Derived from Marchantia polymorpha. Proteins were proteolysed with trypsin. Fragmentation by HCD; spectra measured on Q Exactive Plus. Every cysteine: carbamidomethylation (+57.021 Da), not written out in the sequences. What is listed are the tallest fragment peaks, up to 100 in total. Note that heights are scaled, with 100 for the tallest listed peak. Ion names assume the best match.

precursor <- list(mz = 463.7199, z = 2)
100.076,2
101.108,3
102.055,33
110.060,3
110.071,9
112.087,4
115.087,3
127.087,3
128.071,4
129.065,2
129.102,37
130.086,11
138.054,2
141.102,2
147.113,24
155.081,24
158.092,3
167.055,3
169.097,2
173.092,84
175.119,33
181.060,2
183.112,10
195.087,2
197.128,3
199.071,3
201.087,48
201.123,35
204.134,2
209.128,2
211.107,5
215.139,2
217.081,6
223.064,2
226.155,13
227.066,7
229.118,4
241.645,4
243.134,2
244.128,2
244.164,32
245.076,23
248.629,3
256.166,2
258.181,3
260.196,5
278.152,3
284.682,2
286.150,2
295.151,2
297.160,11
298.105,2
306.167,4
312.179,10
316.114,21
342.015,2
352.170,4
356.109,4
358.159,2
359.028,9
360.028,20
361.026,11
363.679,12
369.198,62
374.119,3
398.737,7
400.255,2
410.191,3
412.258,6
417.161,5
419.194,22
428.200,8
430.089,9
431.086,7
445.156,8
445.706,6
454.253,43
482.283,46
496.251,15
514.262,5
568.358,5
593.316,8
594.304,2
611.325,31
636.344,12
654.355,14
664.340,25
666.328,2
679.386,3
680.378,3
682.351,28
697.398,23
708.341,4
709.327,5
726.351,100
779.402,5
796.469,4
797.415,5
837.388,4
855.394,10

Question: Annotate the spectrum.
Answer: y6+ = 726.351, a2+ = 173.092, y3+ = 369.198, b2+ = 201.087, y4+ = 482.283, Imm-E = 102.055, y1+ = 175.119, y5+ = 611.325, internal-ED = 245.076, y7-H2O++ = 419.194, b3+ = 316.114, y6++ = 363.679, y5-H2O++ = 297.160, y7+ = 855.394, y2+ = 312.179, Imm-H = 110.071, b4+ = 445.156, y5-H2O+ = 593.316, y7++ = 428.200, internal-ED-H2O = 227.066, internal-ED-CO = 217.081, y6-NH3+ = 709.327, a4+ = 417.161, y3-NH3+ = 352.170, y6-H2O+ = 708.341, y5++ = 306.167, y7-H2O+ = 837.388, internal-EDE-H2O = 356.109, Imm-R-NH3 = 112.087, y4++ = 241.645, y1-NH3+ = 158.092, internal-EDE = 374.119, internal-EL = 243.134, y2-NH3+ = 295.151, internal-EL-CO = 215.139, b3-H2O+ = 298.105, internal-GH = 195.087, y5-NH3+ = 594.304

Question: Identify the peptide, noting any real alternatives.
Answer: AEDELGHR (prob. 0.99)
Probably mixed in: EVERPAPK [z=2] - y1+ = 147.113, b2+ = 229.118, y2+ = 244.164, b3+ = 358.159, y4+ = 412.258, b4+ = 514.262, y5+ = 568.358, b6+ = 682.351, y6+ = 697.398, b7+ = 779.402, y7+ = 796.469